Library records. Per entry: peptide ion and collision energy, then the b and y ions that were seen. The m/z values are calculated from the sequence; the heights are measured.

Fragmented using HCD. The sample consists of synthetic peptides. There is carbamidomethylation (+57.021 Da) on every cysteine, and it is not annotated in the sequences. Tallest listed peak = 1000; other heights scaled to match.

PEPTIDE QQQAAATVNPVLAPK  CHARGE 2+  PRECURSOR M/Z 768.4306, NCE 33
147.113; 145 <y1>
244.166; 1000 <y2>
257.124; 516 <b2>
315.203; 516 <y3>
385.183; 258 <b3>
428.287; 242 <y4>
527.257; 32 <b5>
624.408; 597 <y6>
738.451; 339 <y7>
837.519; 355 <y8>
938.567; 500 <y9>
1009.604; 742 <y10>
1080.641; 548 <y11>
1151.678; 419 <y12>
1279.737; 226 <y13>

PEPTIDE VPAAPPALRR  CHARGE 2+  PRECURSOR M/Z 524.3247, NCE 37
175.119; 470 <y1>
197.128; 140 <b2>
268.166; 170 <b3>
306.701; 90 <y5^2+>
331.220; 20 <y2>
339.203; 130 <b4>
355.227; 640 <y6^2+>
390.746; 150 <y7^2+>
426.264; 60 <y8^2+>
444.304; 10 <y3>
474.791; 1000 <y9^2+>
612.394; 140 <y5>
709.447; 400 <y6>
780.484; 90 <y7>
851.521; 160 <y8>
873.531; 50 <b9>
948.574; 40 <y9>

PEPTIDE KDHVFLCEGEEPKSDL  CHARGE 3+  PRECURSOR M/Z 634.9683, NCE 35
132.102; 150 <y1>
244.129; 70 <b2>
247.129; 30 <y2>
280.158; 50 <y5^2+>
314.166; 80 <b5^2+>
334.161; 20 <y3>
370.708; 100 <b6^2+>
381.188; 140 <b3>
450.723; 110 <b7^2+>
462.256; 200 <y4>
480.257; 290 <b4>
515.245; 40 <b8^2+>
543.755; 40 <b9^2+>
559.309; 1000 <y5>
608.277; 30 <b10^2+>
627.325; 290 <b5>
688.351; 90 <y6>
721.324; 20 <b12^2+>
740.409; 250 <b6>
817.394; 30 <y7>
874.415; 210 <y8>
886.401; 20 <b15^2+>
887.901; 30 <y15^2+>
900.440; 80 <b7>
1003.458; 90 <y9>
1029.482; 30 <b8>
1086.504; 30 <b9>
1163.489; 50 <y10>
1215.546; 20 <b10>
1344.589; 10 <b11>

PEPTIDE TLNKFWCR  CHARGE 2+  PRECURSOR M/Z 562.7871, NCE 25
175.119; 60 <y1>
215.139; 310 <b2>
329.182; 100 <b3>
335.150; 80 <y2>
398.700; 60 <y5^2+>
455.721; 1000 <y6^2+>
457.277; 80 <b4>
512.263; 190 <y7^2+>
521.229; 360 <y3>
604.345; 120 <b5>
668.297; 720 <y4>
790.425; 30 <b6>
796.392; 250 <y5>
910.435; 530 <y6>
950.455; 20 <b7>

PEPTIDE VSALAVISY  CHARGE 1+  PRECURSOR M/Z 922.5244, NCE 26
258.145; 30 <b3>
269.113; 50 <y2>
371.229; 110 <b4>
382.197; 40 <y3>
442.266; 900 <b5>
481.266; 40 <y4>
541.334; 1000 <b6>
552.303; 30 <y5>
654.419; 290 <b7>
665.387; 10 <y6>
741.451; 60 <b8>

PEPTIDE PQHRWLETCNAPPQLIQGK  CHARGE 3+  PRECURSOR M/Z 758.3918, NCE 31
147.113; 70 <y1>
204.134; 150 <y2>
226.119; 210 <b2>
332.193; 160 <y3>
363.178; 20 <b3>
392.240; 90 <y7^2+>
409.725; 30 <b6^2+>
440.766; 690 <y8^2+>
445.277; 70 <y4>
474.246; 100 <b7^2+>
519.279; 70 <b4>
524.770; 90 <b8^2+>
558.361; 30 <y5>
604.785; 140 <b9^2+>
613.322; 80 <y11^2+>
661.807; 440 <b10^2+>
697.325; 500 <b11^2+>
705.358; 20 <b5>
745.852; 70 <b12^2+>
783.472; 330 <y7>
818.442; 100 <b6>
858.407; 90 <b14^2+>
880.525; 1000 <y8>
914.949; 60 <b15^2+>
947.485; 160 <b7>
951.562; 110 <y9>
1024.528; 90 <y17^2+>
1048.532; 60 <b8>
1065.605; 70 <y10>
1393.643; 110 <b11>

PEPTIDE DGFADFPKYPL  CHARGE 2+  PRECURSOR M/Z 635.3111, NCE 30
132.102; 50 <y1>
173.056; 50 <b2>
229.155; 1000 <y2>
320.124; 460 <b3>
382.721; 10 <y6^2+>
391.161; 110 <b4>
392.218; 200 <y3>
506.188; 110 <b5>
520.313; 50 <y4>
617.366; 380 <y5>
653.257; 70 <b6>
750.309; 10 <b7>
764.434; 140 <y6>
878.404; 30 <b8>
879.461; 70 <y7>
950.498; 130 <y8>
1041.468; 240 <b9>

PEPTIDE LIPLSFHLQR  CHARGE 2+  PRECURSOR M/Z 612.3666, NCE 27
227.175; 40 <b2>
394.214; 20 <y6^2+>
450.756; 20 <y7^2+>
499.283; 1000 <y8^2+>
553.320; 20 <y4>
555.825; 20 <y9^2+>
700.389; 20 <y5>
787.421; 70 <y6>
900.505; 20 <y7>
997.558; 170 <y8>